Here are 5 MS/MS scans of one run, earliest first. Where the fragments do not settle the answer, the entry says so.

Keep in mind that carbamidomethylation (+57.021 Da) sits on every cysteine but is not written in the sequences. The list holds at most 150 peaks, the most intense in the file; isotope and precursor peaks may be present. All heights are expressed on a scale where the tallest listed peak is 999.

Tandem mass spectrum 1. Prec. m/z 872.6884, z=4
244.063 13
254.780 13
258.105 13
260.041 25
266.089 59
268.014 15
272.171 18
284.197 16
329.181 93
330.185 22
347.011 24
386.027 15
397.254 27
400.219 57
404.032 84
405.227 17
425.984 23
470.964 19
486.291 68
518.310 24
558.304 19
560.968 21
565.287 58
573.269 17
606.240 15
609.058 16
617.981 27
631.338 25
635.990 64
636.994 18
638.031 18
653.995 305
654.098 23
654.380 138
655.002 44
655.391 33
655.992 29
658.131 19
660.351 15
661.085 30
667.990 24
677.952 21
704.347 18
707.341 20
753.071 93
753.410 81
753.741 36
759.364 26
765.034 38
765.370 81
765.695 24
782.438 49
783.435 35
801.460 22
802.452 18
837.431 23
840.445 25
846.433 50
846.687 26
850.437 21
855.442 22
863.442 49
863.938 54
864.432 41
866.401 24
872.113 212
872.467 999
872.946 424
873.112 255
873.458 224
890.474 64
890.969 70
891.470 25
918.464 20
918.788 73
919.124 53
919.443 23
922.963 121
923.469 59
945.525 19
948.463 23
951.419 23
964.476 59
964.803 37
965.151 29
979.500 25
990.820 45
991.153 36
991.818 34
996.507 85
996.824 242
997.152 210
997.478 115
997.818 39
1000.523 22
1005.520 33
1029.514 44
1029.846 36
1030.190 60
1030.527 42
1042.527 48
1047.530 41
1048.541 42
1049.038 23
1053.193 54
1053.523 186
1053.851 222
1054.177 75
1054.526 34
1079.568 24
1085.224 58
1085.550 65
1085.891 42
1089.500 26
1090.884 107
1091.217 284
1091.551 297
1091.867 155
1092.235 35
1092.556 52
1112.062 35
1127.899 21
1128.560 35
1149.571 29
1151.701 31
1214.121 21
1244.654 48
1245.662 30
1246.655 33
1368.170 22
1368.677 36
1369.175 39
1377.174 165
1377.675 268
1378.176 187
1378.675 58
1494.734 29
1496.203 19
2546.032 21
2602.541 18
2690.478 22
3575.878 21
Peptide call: SQLAVPHPETQDSSTQTDTSHSGITNKLQHLK picked at isotope +2, good, 90%
Interpreted peaks: 1091.55 (y(30)+++ M+2); 1091.22 (y(30)+++ M+1); 1377.68 (y(25)++ M+1); 1053.85 (y(29)+++ M+2); 1378.18 (y(25)++ M+2); 1053.52 (y(29)+++ M+1); 1377.17 (y(25)++); 1090.88 (y(30)+++); 329.18 (b(3)+); 996.51 (y(18)-NH3++); 1054.18 (y(29)+++ M+3); 890.97 (y(16)++ M+1); 890.47 (y(16)++); 1378.68 (y(25)++ M+3); 400.22 (b(4)+); 1053.19 (y(29)+++); 782.44 (y(14)++); 1042.53 (b(10)-H2O+); 1029.51 (y(28)+++); 1048.54 (y(19)++); 1369.18 (y(25)-H2O++ M+2); 1029.85 (y(28)+++ M+1); 1368.68 (y(25)-H2O++ M+1); 1151.70 (y(10)+); 1149.57 (y(21)++); 397.25 (y(3)+); 891.47 (y(16)++ M+2); 1049.04 (y(19)++ M+1); 330.19 (b(3)+ M+1); 1368.17 (y(25)-H2O++); 918.46 (y(25)+++)

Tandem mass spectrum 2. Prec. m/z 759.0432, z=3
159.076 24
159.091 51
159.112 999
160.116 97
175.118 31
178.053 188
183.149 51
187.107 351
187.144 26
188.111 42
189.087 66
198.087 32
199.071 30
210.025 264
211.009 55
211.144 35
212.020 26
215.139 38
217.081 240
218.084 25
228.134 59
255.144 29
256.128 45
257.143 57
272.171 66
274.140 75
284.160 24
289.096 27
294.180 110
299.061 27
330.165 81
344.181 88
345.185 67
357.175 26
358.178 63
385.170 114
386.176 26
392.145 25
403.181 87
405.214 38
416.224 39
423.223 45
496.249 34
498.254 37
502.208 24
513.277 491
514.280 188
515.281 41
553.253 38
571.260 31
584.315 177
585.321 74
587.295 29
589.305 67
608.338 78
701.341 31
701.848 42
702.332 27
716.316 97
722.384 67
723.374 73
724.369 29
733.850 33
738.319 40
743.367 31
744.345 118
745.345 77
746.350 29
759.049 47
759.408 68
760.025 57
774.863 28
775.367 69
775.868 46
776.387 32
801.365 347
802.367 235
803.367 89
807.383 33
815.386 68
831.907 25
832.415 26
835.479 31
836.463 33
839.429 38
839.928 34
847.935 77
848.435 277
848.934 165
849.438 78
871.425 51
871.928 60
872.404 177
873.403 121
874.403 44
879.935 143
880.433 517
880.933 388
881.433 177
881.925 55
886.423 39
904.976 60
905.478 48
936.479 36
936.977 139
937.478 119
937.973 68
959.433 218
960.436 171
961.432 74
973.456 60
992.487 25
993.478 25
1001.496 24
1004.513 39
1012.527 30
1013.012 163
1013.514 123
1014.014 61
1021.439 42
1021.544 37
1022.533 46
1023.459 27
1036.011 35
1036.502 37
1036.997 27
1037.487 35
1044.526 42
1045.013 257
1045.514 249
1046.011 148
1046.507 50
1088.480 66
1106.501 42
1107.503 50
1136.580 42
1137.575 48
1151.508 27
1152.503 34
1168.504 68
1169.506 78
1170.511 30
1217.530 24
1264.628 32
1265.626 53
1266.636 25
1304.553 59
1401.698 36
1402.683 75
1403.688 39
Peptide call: SVSELPIM[Oxidation]HQDWLN[Deamidated]GKEFK, good, 95%
Interpreted peaks: 159.11 (a(2)+); 880.43 (y(14)++); 880.93 (y(14)++ M+1); 187.11 (b(2)+); 848.44 (y(14)-CH4SO++); 1045.01 (y(17)++); 1045.51 (y(17)++ M+1); 881.43 (y(14)++ M+2); 848.93 (y(14)-CH4SO++ M+1); 1013.01 (y(17)-CH4SO++); 1046.01 (y(17)++ M+2); 936.98 (y(15)++); 1013.51 (y(17)-CH4SO++ M+1); 937.48 (y(15)++ M+1); 385.17 (b(4)-H2O+); 294.18 (y(2)+); 160.12 (a(2)+ M+1); 403.18 (b(4)+); 608.34 (y(5)+); 849.44 (y(14)-CH4SO++ M+2); 274.14 (b(3)+); 1402.68 (y(11)+); 723.37 (y(6)+); 775.37 (y(12)++); 937.97 (y(15)++ M+2); 1014.01 (y(17)-CH4SO++ M+2); 904.98 (y(15)-CH4SO++); 871.93 (y(14)-NH3++); 1265.63 (y(10)+); 159.09 (immonium W); 871.43 (y(14)-H2O++); 1046.51 (y(17)++ M+3); 1137.58 (y(9)+); 905.48 (y(15)-CH4SO++ M+1); 759.05 (prec+++); 1022.53 (y(8)+); 775.87 (y(12)++ M+1); 256.13 (b(3)-H2O+); 423.22 (y(3)+); 188.11 (b(2)+ M+1); 701.85 (y(11)++); 1403.69 (y(11)+ M+1); 1004.51 (y(8)-H2O+); 405.21 (y(3)-H2O+); 498.25 (b(5)-H2O+); 1036.01 (y(17)-H2O++); 836.46 (y(7)+); 743.37 (y(12)-CH4SO++); 386.18 (b(4)-H2O+ M+1); 832.42 (y(13)++ M+1); 831.91 (y(13)++); 1266.64 (y(10)+ M+1); 992.49 (b(9)-H2O+); 1001.50 (y(16)++)

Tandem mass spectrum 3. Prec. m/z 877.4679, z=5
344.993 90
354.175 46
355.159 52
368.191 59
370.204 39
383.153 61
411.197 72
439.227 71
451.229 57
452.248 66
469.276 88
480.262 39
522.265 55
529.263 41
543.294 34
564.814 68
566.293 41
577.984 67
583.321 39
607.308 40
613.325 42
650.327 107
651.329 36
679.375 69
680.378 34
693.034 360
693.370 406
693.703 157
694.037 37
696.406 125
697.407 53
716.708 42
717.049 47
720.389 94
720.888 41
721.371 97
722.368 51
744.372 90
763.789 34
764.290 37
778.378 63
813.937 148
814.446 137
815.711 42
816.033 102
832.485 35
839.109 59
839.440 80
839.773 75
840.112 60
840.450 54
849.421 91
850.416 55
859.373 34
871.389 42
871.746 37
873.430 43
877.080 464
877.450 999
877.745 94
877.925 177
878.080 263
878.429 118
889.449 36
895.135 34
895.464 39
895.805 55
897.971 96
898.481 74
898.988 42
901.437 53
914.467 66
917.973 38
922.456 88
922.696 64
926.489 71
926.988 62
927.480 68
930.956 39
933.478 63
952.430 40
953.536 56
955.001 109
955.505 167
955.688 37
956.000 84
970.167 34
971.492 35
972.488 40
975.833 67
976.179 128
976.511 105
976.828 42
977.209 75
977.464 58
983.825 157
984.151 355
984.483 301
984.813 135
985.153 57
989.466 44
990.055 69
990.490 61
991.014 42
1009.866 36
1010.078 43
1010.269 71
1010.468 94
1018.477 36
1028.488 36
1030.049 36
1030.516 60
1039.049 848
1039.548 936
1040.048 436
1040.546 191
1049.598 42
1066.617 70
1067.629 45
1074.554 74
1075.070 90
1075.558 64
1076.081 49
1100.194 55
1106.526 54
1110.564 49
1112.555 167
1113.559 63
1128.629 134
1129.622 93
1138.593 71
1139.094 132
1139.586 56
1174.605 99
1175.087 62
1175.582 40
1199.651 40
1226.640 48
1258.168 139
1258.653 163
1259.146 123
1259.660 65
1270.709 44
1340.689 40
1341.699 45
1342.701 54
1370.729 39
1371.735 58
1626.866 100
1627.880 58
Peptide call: WLLYHELVLTTKEFM[Oxidation]RQVLEIESSWLLEVAPHYYK picked at isotope +3, tentative, 50%
Interpreted peaks: 1039.55 (b(16)++ M+1); 1039.05 (b(16)++); 1040.05 (b(16)++ M+2); 693.37 (b(16)+++ M+1); 693.03 (b(16)+++); 1040.55 (b(16)++ M+3); 955.51 (b(7)+); 693.70 (b(16)+++ M+2); 813.94 (b(13)++); 814.45 (b(13)++ M+1); 1626.87 (b(13)+); 744.37 (y(12)-H2O++); 439.23 (y(7)++); 778.38 (y(6)+); 1030.52 (y(17)-NH3++); 1627.88 (b(13)+ M+1); 354.18 (y(5)++); 989.47 (y(8)-NH3+); 873.43 (prec-NH3^5); 917.97 (y(15)++); 694.04 (b(16)+++ M+3); 1030.05 (b(16)-H2O++)

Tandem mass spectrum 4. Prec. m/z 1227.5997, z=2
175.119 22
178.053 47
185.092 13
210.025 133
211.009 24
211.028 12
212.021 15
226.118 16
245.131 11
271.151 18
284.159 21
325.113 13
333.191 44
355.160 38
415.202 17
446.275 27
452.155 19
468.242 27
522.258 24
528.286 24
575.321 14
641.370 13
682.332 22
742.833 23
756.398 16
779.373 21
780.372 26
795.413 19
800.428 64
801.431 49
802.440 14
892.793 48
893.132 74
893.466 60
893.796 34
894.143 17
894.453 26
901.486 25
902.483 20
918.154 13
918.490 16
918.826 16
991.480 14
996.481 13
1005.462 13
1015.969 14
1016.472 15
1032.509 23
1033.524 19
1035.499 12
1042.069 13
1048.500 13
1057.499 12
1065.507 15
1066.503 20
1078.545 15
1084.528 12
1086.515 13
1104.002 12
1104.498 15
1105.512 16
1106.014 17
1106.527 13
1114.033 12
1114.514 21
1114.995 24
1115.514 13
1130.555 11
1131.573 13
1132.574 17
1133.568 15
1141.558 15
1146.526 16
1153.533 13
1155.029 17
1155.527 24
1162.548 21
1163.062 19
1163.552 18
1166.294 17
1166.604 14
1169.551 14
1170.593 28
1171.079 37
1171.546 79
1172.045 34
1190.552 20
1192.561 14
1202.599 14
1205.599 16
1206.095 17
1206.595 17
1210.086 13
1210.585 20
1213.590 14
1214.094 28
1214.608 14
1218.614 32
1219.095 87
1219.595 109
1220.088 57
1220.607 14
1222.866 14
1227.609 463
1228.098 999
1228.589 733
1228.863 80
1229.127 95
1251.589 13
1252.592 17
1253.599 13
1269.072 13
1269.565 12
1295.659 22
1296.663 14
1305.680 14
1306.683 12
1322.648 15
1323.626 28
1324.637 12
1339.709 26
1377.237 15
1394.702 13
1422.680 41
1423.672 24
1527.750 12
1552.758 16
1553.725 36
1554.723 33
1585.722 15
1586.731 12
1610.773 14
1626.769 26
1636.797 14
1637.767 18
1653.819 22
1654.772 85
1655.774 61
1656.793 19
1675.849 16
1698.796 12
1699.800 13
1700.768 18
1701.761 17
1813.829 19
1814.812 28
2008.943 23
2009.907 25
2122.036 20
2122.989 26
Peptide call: NRPPGAADN[Deamidated]TAWAVMTPQELWK, fair, 65%; or N[Deamidated]RPPGAADNTAWAVMTPQELWK, speculative, 10%
Interpreted peaks (first sequence): 1227.61 (prec++); 1219.60 (prec-NH3++ M+1); 1219.10 (prec-NH3++); 1654.77 (b(16)+); 800.43 (y(6)+); 1655.77 (b(16)+ M+1); 1220.09 (prec-NH3++ M+2); 801.43 (y(6)+ M+1); 333.19 (y(2)+); 1422.68 (b(14)+); 355.16 (int PQE); 1553.73 (b(15)+); 1554.72 (b(15)+ M+1); 1218.61 (prec-H2O++); 1170.59 (y(21)++); 1323.63 (b(13)+); 446.28 (y(3)+); 1626.77 (a(16)+); 901.49 (y(7)+); 1423.67 (b(14)+ M+1); 1032.51 (y(8)+); 2008.94 (b(19)+); 779.37 (b(8)+); 2122.04 (b(20)+); 902.48 (y(7)+ M+1); 1066.50 (b(11)+); 271.15 (b(2)+); 1637.77 (b(16)-NH3+); 1132.57 (y(9)+ M+1); 1252.59 (b(12)+); 226.12 (int PGA); 1675.85 (y(14)+); 1133.57 (y(9)+ M+2); 575.32 (y(4)+); 802.44 (y(6)+ M+2); 1131.57 (y(9)+); 1048.50 (b(11)-H2O+); 1253.60 (b(12)+ M+1); 1035.50 (y(19)-NH3++); 1324.64 (b(13)+ M+1)

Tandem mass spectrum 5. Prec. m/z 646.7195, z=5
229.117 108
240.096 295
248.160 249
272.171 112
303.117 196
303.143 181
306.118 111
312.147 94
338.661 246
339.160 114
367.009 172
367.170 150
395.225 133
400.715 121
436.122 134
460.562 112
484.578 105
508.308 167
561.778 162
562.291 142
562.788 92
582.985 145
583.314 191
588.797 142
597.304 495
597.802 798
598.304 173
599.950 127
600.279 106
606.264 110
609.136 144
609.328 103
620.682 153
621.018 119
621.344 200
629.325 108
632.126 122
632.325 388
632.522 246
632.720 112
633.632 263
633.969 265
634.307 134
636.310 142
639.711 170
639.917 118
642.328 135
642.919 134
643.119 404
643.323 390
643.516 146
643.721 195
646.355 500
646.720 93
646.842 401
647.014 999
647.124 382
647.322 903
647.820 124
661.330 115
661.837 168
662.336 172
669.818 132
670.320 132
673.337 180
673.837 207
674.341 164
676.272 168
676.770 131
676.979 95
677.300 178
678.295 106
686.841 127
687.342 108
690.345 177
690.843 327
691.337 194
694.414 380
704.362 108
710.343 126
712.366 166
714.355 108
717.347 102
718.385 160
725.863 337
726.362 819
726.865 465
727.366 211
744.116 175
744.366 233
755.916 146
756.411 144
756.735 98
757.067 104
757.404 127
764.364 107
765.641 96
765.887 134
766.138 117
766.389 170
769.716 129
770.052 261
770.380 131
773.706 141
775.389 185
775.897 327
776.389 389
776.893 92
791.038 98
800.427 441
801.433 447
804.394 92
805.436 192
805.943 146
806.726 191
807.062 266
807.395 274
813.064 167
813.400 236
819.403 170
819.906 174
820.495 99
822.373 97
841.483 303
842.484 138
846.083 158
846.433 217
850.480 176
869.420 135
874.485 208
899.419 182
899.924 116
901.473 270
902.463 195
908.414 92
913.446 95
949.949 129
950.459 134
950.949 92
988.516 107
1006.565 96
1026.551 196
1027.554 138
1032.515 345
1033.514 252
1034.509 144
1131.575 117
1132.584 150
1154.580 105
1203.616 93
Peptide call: QQTQHAVEGDCDIHVLKQDGQFSVLFTK picked at isotope +1, tentative, 55%; or QQTQHAVEGDCDIHVLKQ[Deamidated]DGQFSVLFTK, speculative, 15%; or QQTQ[Deamidated]HAVEGDCDIHVLKQDGQFSVLFTK, speculative, 5%
Interpreted peaks (first sequence): 643.12 (prec-NH3^5); 643.32 (prec-NH3^5 M+1); 776.39 (b(7)-H2O+ M+1); 694.41 (y(6)+); 841.48 (y(7)+); 240.10 (b(2)-NH3+); 770.05 (y(20)+++ M+1); 248.16 (y(2)+); 338.66 (b(6)-H2O++); 1026.55 (y(9)+); 805.44 (y(14)++); 583.31 (y(15)+++ M+1); 775.39 (b(7)-H2O+); 303.14 (b(5)-H2O++); 677.30 (b(6)-NH3+); 676.27 (b(12)-H2O++); 508.31 (y(4)+); 712.37 (y(18)+++); 620.68 (y(16)+++); 367.17 (int TQH); 805.94 (y(14)++ M+1); 755.92 (y(13)++); 582.99 (y(15)+++); 756.41 (y(13)++ M+1); 562.29 (y(10)-H2O++); 842.48 (y(7)+ M+1); 1027.55 (y(9)+ M+1); 869.42 (y(23)+++); 642.92 (prec-H2O^5); 395.23 (y(3)+); 676.77 (b(12)-H2O++ M+1); 770.38 (y(20)+++ M+2); 769.72 (y(20)+++); 621.02 (y(16)+++ M+1); 339.16 (b(6)-H2O++ M+1); 606.26 (b(5)-NH3+); 312.15 (b(5)++); 562.79 (y(10)-H2O++ M+1)

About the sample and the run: Species in the dataset: Homo sapiens and Mus musculus. The proteins underwent trypsin digestion. Acquisition was done on Q Exactive.